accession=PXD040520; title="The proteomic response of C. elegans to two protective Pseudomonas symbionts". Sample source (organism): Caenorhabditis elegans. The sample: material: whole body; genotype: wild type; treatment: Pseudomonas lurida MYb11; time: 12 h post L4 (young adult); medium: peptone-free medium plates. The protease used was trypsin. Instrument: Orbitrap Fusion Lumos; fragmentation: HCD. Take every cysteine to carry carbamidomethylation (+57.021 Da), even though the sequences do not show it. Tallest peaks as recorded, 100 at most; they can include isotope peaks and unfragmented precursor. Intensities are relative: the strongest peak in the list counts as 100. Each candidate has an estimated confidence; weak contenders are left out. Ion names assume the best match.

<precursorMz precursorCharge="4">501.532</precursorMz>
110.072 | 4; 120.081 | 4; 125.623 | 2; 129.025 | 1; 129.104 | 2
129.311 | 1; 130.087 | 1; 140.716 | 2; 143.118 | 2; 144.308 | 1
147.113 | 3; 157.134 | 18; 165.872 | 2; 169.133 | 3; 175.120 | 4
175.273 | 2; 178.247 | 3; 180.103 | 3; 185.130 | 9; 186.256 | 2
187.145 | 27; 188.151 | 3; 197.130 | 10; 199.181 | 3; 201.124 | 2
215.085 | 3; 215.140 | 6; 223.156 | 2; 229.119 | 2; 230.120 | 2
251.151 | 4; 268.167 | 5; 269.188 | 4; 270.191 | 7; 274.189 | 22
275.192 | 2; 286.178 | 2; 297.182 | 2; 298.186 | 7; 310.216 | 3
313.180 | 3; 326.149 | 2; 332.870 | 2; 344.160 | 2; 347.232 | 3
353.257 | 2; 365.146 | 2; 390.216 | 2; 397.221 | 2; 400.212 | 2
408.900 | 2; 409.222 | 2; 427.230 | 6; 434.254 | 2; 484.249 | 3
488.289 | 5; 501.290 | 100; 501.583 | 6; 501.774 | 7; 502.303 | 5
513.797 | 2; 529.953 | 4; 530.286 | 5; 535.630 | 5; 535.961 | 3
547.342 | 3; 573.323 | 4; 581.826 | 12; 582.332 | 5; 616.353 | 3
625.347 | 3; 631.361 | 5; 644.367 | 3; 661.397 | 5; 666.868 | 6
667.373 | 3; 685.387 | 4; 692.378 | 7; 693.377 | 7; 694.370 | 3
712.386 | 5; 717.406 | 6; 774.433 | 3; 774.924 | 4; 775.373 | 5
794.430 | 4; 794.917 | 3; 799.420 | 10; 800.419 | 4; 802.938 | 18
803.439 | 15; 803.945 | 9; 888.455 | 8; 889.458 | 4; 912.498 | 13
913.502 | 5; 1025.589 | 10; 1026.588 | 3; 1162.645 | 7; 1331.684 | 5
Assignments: 175.120 [y1] | 274.189 [y2] | 488.289 [y4] | 625.347 [y5] | 313.180 [y5²⁺] | 712.386 [y6] | 799.420 [y7] | 400.212 [y7²⁺] | 912.498 [y8] | 1025.589 [y9] | 1162.645 [y10] | 581.826 [y10²⁺] | 631.361 [y11²⁺] | 666.868 [y12²⁺] | 717.406 [y13²⁺] | 774.433 [y14²⁺] | 802.938 [y15²⁺] | 535.630 [y15³⁺] | 573.323 [y16³⁺] | 185.130 [b2] | 286.178 [b3] | 694.370 [y6-H2O] | 794.430 [y15-NH3²⁺] | 268.167 [b3-H2O] | 157.134 [a2] | 187.145 [int LT-CO] | 197.130 [int LT-H2O] | 201.124 [int LS] | 215.140 [int LT] | 223.156 [int HL-CO] | 251.151 [int HL] | 344.160 [int GNTA] | 409.222 [int TAVH] | 110.072 [imm. H] | 188.151 [int LT-CO M+1] | 275.192 [y2 M+1] | 535.961 [y15³⁺ M+1] | 582.332 [y10²⁺ M+1] | 667.373 [y12²⁺ M+1] | 800.419 [y7 M+1] | 803.439 [y15²⁺ M+1] | 803.945 [y15²⁺ M+2] | 913.502 [y8 M+1] | 1026.588 [y9 M+1]
Top hit: ALTIGNTAVHLLSSHVDVR (confidence 0.99)
Molecular formula: C87H147N27O27 | Calculated mass: 2002.0960 Da | Cleavages seen: 16 of 18 | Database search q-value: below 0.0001 | Observed mass: 2002.099 Da